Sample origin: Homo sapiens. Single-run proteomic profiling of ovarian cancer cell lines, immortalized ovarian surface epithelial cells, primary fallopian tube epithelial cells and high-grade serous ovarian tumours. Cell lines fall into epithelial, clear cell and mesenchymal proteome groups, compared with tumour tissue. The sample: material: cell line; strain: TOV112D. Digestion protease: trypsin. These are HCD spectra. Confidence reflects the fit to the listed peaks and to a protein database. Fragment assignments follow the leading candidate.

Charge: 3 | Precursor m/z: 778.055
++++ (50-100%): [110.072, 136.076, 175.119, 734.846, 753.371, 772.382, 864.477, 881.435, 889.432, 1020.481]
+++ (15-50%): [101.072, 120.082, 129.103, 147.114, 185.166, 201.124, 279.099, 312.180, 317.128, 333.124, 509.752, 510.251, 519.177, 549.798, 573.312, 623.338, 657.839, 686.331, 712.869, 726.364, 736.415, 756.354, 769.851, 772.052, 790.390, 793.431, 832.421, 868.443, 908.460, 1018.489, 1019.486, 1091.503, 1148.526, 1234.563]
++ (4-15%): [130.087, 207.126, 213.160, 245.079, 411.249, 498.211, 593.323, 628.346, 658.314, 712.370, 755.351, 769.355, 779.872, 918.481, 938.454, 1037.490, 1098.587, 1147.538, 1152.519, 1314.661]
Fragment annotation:
m/z 101.072: Q immonium
m/z 110.072: H immonium
m/z 120.082: F immonium
m/z 136.076: Y immonium
m/z 175.119: y1
m/z 498.211: y3
m/z 509.752: y8^2+
m/z 510.251: y8^2+ iso1
m/z 549.798: b9^2+
m/z 593.323: b10^2+
m/z 623.338: b5
m/z 657.839: b11^2+
m/z 726.364: b12^2+
m/z 734.846: y12^2+
m/z 736.415: b6
m/z 753.371: y6
m/z 772.052: precursor-H2O^3+
m/z 772.382: precursor-NH3^3+
m/z 790.390: b13^2+
m/z 864.477: b7
m/z 868.443: b15^2+
m/z 881.435: y7
m/z 1018.489: y8
m/z 1019.486: y8 iso1
m/z 1098.587: b9
m/z 1147.538: y9
m/z 1234.563: y10
m/z 1314.661: b11
Proposed sequence: RGFVYLQPHSEHQGVVYC(cam)R
Probability correct: 0.99
PTMs: carbamidomethylation on C18 | Molecular formula: C104H154N32O28S | Share of listed intensity explained: 59% | Protein: Platelet-derived growth factor receptor-like protein (PDGFRL, Q15198) | Protein positions: 229-247 | Taxon: Homo sapiens